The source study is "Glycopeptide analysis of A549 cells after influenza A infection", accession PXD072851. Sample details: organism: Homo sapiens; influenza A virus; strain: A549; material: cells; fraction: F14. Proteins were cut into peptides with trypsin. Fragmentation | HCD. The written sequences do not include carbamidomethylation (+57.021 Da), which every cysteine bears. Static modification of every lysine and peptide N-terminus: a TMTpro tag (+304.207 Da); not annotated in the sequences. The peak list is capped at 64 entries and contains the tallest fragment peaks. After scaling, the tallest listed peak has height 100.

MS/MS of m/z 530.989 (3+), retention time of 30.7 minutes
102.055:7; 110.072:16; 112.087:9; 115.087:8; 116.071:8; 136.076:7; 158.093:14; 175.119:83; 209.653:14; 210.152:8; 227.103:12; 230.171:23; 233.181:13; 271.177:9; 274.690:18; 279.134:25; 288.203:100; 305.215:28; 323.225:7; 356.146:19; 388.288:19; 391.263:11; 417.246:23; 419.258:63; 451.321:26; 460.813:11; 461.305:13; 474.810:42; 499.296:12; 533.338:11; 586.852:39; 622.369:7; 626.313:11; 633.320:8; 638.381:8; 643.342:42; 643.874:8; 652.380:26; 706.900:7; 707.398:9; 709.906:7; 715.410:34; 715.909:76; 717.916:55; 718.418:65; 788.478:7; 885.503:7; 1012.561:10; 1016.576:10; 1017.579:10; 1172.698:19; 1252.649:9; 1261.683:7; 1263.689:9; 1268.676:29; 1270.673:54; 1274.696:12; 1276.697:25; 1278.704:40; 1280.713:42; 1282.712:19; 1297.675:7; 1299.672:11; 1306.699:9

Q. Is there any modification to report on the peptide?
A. No.

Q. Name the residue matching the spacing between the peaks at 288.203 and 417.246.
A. The difference is 129.043, which corresponds to glutamate (E), residue mass 129.043.

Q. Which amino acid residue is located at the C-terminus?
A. R = arginine.

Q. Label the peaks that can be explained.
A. 102.055 = Imm-E, 112.087 = Imm-R-NH3, 158.093 = y1-NH3+, 175.119 = y1+, 271.177 = y2-NH3+, 288.203 = y2+, 305.215 = whole tag, 356.146 = internal PEE, 391.263 = a1+, 417.246 = y3+, 419.258 = b1+, 474.810 = b3++, 586.852 = y7++, 626.313 = y5-NH3+, 643.342 = y5+, 652.380 = b6++, 885.503 = internal PKPEE, 1172.698 = y7+

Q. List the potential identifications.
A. NPKPEELR (high, 98%)

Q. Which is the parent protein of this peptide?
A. Protein PALS1 (PALS1, Q8N3R9, Homo sapiens), residues 615 to 622.

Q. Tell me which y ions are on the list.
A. y1, y2, y3, y5 and y7.